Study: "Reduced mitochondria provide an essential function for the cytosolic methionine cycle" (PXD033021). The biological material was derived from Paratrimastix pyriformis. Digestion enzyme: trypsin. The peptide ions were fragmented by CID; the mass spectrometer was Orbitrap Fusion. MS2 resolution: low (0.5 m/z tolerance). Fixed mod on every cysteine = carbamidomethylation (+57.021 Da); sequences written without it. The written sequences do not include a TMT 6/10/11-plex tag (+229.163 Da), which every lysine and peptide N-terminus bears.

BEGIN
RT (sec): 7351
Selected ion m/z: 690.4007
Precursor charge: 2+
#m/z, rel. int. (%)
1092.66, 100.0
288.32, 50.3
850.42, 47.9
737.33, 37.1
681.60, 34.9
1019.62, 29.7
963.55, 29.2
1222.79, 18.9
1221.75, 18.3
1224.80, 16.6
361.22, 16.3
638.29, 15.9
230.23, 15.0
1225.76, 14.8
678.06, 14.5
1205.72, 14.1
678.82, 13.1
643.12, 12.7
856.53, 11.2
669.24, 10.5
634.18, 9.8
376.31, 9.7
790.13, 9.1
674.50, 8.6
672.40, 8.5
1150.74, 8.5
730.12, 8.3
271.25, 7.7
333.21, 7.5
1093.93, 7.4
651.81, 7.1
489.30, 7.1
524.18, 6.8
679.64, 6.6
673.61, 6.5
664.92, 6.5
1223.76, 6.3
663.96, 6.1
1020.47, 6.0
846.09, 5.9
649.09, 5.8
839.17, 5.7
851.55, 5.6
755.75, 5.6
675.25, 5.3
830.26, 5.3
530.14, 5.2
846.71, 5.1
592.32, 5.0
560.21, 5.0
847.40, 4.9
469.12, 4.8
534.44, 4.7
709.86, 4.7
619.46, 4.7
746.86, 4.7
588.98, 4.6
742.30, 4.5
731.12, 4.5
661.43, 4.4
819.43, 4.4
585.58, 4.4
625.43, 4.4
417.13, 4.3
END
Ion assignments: y(2) +LR (288.32), y(3) +E (417.13), y(7) (856.53), y(8) +Y (1019.62), b(1) +M (361.22), b(2) +Y (524.18), b(3) +N (638.29), b(4) +V (737.33), b(5) +I (850.42), b(6) +I (963.55), b(7) +E (1092.66), b(8) +L (1205.72), y(2)-NH3 (271.25), y(5)-H2O (625.43), a(1) (333.21), prec-H2O^2+ (681.60), b(5) isotope (851.55), y(8) isotope (1020.47)
Possible identities:
1) MYNVIIELR, near certain
Modified residues: only the fixed ones | Formula: C60[13C]4H107N14[15N]O16S | Precursor mass error: +1.7 ppm | Bonds covered: 8 of 8 | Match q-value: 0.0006 | Protein's organism: Paratrimastix pyriformis | Stretches of unproven order: none